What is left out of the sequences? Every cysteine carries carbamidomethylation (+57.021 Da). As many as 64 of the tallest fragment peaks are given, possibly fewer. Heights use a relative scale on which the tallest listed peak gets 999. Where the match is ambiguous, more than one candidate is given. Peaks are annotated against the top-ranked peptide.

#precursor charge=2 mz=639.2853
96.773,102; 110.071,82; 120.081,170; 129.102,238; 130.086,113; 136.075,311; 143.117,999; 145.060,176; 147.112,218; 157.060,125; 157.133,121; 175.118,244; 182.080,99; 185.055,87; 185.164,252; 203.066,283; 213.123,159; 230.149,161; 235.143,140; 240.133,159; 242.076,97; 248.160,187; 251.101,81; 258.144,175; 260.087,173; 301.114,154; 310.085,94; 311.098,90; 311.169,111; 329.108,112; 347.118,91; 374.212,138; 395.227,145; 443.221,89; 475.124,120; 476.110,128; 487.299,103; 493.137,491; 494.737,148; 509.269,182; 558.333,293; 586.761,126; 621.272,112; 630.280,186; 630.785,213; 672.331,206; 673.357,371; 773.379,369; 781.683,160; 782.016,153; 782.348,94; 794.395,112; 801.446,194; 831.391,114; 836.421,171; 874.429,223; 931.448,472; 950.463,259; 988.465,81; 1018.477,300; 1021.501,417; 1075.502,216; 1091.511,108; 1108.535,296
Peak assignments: y1 +K (147.112) | y2 +T (248.160) | y3 +F (395.227) | y4 +N (509.269) | y5 +Y (672.331) | y6 +T (773.379) | y7 +T (874.429) | y8 +G (931.448) | y9 +S (1018.477) | y10 +G (1075.502) | b2 +SD (203.066) | b3 +G (260.087) | b4 +S (347.118) | y1-H2O (129.102) | y1-NH3 (130.086) | y2-H2O (230.149) | y11-H2O^2 (586.761) | b2-H2O (185.055) | b3-H2O (242.076) | b4-H2O (329.108) | prec-H2O^2 (630.280) | imm F (120.081) | imm Y (136.075) | prec-H2O^2 iso1 (630.785)
Match: SDGSGTTYNFTK
Chance of being right: 99%
Elemental formula: C54H80N14O22
Calculated monoisotopic mass: 1276.5572 Da
Intensity explained: 39%
Cleavages seen: 10 of 11
Neutral mass: 1276.556 Da
Order not shown by the fragments: S1-D2

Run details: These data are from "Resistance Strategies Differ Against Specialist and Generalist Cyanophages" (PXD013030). Sample details: organism: Synechococcus; treatment: cyanophage infection. Protein cleavage by trypsin. Run on Q Exactive, fragmented with HCD.